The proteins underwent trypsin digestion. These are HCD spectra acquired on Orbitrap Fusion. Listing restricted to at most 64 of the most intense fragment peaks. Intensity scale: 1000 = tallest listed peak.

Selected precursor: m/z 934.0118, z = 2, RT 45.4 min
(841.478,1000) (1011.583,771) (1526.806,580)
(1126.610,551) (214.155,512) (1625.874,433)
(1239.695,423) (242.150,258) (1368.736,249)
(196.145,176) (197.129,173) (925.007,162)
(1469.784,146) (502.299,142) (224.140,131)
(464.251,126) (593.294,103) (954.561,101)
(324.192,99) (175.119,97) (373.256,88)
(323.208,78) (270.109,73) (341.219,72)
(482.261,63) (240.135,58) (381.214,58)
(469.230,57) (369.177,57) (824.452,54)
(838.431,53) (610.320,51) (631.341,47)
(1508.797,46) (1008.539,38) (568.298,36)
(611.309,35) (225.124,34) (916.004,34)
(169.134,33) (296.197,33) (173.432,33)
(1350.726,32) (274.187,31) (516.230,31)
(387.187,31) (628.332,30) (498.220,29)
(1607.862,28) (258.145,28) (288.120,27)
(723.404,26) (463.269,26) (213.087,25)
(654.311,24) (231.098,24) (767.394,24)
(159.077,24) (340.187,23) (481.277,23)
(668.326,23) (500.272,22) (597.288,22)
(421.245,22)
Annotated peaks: 175.119 y1 +R, 274.187 y2 +V, 373.256 y3 +V, 502.299 y4 +E, 631.341 y5 +E, 841.478 y7 +PL, 954.561 y8 +L, 1011.583 y9 +G, 1126.610 y10 +D, 1239.695 y11 +L, 1368.736 y12 +E, 1469.784 y13 +T, 1526.806 y14 +G, 1625.874 y15 +V, 242.150 b2 +QI, 341.219 b3 +V, 628.332 b6 +GTE, 824.452 y7-17, 1350.726 y12-18, 1508.797 y14-18, 1607.862 y15-18, 224.140 b2-18, 225.124 b2-17, 323.208 b3-18, 324.192 b3-17, 381.214 b4-17, 481.277 b5-18, 482.261 b5-17, 610.320 b6-18, 611.309 b6-17, 723.404 b7-18, 838.431 b8-18, 1008.539 b10-18, 214.155 a2, 925.007 precursor-18^2, 159.077 internal GT, 213.087 internal TE-18, 231.098 internal TE, 240.135 internal VGT-18, 258.145 internal VGT, 270.109 internal GTE-18, 288.120 internal GTE, 340.187 internal PLE, 387.187 internal VGTE, 469.230 internal PLEE, 568.298 internal PLEEV
Candidate peptides:
* QIVGTELDGLPLEEVVR (0.99)
Modifications: none | Molecular formula: C82H139N21O28 | Precursor mass error: -0.4 ppm | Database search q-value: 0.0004 | Precursor neutral mass: 1866.009 Da